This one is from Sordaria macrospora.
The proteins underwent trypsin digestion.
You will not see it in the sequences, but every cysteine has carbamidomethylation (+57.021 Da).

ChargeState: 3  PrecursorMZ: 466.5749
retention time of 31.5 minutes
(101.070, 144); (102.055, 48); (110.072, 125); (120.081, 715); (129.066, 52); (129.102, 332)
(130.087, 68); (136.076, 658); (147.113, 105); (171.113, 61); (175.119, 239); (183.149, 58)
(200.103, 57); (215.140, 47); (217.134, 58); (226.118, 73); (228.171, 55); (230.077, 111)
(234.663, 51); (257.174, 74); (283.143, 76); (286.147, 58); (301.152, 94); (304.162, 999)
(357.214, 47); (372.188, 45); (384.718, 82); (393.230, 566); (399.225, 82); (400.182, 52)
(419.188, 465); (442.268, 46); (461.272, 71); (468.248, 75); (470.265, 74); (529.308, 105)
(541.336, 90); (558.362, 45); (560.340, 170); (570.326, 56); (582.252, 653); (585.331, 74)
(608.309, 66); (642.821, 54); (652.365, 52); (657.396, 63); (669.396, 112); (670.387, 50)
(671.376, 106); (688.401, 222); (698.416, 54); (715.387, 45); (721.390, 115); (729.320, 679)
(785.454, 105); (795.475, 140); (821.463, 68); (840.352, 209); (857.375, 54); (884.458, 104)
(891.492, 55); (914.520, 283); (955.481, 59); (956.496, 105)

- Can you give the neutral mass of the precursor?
  The calculation (m/z − 1.00728) × 3 returns 1396.703 Da.

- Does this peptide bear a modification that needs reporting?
  No, none to report.

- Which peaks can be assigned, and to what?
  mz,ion
101.07,Q immonium
102.06,E immonium
120.08,F immonium
136.08,Y immonium
175.12,y1+
200.10,int. AQ
228.17,b2+
304.16,y2+
357.21,b3+
419.19,y3+
442.27,int. KELA
541.34,b5+
582.25,y4+
652.37,b6-NH3+
669.40,b6+
729.32,y5+
840.35,y6-NH3+
857.38,y6+

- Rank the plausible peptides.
  VKELAQFYDER (0.99)

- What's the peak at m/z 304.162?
  The annotation at m/z 304.162 is y2+, which stands for the last 2 residues (ER), charge 1+.

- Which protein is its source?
  Cytoplasmic dynein 1 intermediate chain 2 (SMACR_04637, A0A8S9A4H4), residues 289 to 299.

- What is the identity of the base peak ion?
  m/z 304.162 is y2+: the last 2 residues (ER), charge 1+.